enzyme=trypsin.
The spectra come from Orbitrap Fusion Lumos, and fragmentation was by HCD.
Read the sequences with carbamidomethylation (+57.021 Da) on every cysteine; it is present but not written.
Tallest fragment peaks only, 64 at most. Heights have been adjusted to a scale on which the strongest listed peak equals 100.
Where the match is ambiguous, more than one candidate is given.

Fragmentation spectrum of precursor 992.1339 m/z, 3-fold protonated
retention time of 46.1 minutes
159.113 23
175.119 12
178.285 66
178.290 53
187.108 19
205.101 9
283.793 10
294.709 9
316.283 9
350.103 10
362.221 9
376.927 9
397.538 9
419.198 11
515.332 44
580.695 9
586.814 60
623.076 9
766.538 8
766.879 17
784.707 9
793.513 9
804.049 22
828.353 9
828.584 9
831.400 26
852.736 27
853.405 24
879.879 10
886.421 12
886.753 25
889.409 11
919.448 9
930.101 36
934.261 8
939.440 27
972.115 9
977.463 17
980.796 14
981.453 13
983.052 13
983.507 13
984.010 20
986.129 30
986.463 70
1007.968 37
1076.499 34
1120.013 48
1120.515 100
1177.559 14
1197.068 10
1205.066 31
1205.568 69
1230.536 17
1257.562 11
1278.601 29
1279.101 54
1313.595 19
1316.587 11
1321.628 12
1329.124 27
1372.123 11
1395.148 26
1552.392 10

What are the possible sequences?
SVMTFGISHHTDETGSDAWREDGLVAR
Certainty: confident
Other candidates: none in contention

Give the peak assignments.
159.113 a2, 175.119 y1, 187.108 b2, 419.198 b4, 515.332 y5, 586.814 y10++, 766.879 y14++, 831.400 y15++, 886.421 y24+++, 886.753 y24+++ iso1, 930.101 y25+++, 939.440 y17++, 986.129 precursor-H2O+++, 986.463 precursor-NH3+++, 1007.968 y18++, 1076.499 y19++, 1120.013 y20++, 1120.515 y20++ iso1, 1205.066 y22++, 1205.568 y22++ iso1, 1230.536 b22++, 1278.601 y23++, 1279.101 y23++ iso1, 1313.595 b12, 1329.124 y24++